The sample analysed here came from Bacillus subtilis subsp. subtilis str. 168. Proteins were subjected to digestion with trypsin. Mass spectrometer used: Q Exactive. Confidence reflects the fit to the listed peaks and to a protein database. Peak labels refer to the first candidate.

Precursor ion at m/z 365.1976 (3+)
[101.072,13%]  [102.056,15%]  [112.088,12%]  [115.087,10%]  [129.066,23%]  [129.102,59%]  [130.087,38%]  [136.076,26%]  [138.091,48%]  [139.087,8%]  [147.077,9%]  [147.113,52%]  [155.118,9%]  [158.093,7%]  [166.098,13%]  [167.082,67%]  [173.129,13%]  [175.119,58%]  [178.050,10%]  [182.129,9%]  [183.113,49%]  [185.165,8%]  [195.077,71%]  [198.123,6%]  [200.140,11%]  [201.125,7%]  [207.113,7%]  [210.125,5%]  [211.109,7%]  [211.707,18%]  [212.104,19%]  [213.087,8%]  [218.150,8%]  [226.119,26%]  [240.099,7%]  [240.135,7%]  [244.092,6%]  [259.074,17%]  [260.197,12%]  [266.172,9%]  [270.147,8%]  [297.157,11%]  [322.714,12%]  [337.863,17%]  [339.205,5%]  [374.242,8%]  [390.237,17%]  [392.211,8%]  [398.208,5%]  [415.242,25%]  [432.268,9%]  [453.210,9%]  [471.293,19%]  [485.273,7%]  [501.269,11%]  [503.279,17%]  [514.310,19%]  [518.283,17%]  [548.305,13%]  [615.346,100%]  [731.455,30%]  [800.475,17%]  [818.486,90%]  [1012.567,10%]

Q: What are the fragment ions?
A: a1+ (101.07) | imm(R-NH3) (112.09) | y1-NH3+ (158.09) | y1+ (175.12) | b2-CH4SO+ (212.10) | b2-NH3+ (259.07) | y4++ (266.17) | y5++ (322.71) | y3-NH3+ (415.24) | y3+ (432.27) | y4-NH3+ (514.31) | y6+ (731.46) | y7-H2O+ (800.48) | y7+ (818.49)

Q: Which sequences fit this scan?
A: QM[Oxidation]SSLVTRR (0.99)

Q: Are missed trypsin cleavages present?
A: Missed sites: 1, after R8.